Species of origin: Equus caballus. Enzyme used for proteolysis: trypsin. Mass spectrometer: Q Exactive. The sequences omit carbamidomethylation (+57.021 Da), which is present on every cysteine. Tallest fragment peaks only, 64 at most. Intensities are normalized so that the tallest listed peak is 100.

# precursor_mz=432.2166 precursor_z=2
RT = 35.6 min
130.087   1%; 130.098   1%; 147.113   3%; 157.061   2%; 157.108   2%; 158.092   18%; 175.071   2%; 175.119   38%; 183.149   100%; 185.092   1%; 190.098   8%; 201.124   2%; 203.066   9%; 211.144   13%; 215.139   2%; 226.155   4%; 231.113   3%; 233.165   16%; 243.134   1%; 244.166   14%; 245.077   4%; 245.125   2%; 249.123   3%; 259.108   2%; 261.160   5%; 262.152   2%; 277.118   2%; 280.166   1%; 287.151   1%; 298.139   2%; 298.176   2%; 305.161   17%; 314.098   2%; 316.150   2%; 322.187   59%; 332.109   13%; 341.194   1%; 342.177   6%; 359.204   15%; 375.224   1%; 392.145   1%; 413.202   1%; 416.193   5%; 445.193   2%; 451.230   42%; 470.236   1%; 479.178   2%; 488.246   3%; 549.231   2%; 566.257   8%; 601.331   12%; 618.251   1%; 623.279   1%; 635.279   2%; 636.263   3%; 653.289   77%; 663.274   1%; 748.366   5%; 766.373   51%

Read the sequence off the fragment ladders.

For precursor m/z 432.2166 and charge 2+: neutral mass 862.419 Da.

We read the y series from the C-terminus, starting from water plus a proton (19.018):
y1 175.119: +156.101 = R
y2 322.187: +147.068 = F
y3 451.230: +129.043 = E
y4 566.257: +115.027 = D
y5 653.289: +87.032 = S
y6 766.373: +113.084 = L/I
Step from the final y ion to the whole peptide (MH+): 97.05 = P

b ladder, read from the N-terminal end, beginning with a proton (1.007):
b2 211.144: +210.137 = a gap (could be L/I + P, in either order)
b3 298.176: +87.032 = S
b4 413.202: +115.026 = D
What is left from the last b ion to MH+ less water: 432.21 = a stretch of undetermined residues

With a calculated mass of 862.418 Da, PLSDEFR is the matched peptide. Telling L from I takes more than these masses.

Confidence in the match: 99%
Matched peaks: 183.149 is a2, 653.289 is y5, 322.187 is y2, 766.373 is y6, 451.230 is y3, 175.119 is y1, 158.092 is y1-NH3, 305.161 is y2-NH3, 211.144 is b2, 332.109 is int(SDE), 203.066 is int(SD), 566.257 is y4, 748.366 is y6-H2O, 245.077 is int(DE), 636.263 is y5-NH3, 249.123 is int(EF-CO), 549.231 is y4-NH3, 635.279 is y5-H2O, 445.193 is int(LSDE), 277.118 is int(EF), 175.071 is int(SD-CO), 298.176 is b3, 201.124 is int(LS), 157.108 is y1-H2O, 479.178 is int(SDEF), 316.150 is int(LSD), 314.098 is int(SDE-H2O), 298.139 is int(LSD-H2O), 259.108 is int(EF-H2O), 413.202 is b4, 280.166 is b3-H2O, 392.145 is int(DEF)